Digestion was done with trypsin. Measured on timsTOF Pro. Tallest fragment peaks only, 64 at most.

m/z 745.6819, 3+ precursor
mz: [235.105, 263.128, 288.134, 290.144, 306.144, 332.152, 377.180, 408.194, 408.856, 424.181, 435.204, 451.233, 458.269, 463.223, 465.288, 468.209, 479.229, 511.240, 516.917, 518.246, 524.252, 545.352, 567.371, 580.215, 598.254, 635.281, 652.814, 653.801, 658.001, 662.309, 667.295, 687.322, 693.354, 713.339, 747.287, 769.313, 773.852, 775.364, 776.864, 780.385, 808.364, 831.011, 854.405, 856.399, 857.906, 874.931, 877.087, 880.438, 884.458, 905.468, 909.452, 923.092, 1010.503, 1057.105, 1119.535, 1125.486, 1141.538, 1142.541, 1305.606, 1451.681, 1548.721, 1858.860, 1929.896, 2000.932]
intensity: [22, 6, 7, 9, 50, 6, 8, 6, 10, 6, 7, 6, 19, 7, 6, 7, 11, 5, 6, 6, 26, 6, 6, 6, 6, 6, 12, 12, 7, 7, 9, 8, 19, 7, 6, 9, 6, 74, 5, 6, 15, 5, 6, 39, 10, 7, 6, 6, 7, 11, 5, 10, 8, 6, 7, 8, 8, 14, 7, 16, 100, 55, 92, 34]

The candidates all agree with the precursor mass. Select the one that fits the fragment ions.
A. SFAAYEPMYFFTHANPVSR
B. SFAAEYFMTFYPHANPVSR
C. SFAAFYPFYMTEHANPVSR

Candidate C.

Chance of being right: 99%
Annotated peaks: 458.269 y4, 909.452 y8, 1010.503 y9, 1141.538 y10, 652.814 y11 2+, 1451.681 y12, 1548.721 y13, 856.399 y14 2+, 1858.860 y15, 1929.896 y16, 2000.932 y17, 235.105 b2, 306.144 b3, 377.180 b4, 524.252 b5, 687.322 b6, 288.134 b3-H2O, 408.194 int. FYP, 479.229 int. AFYP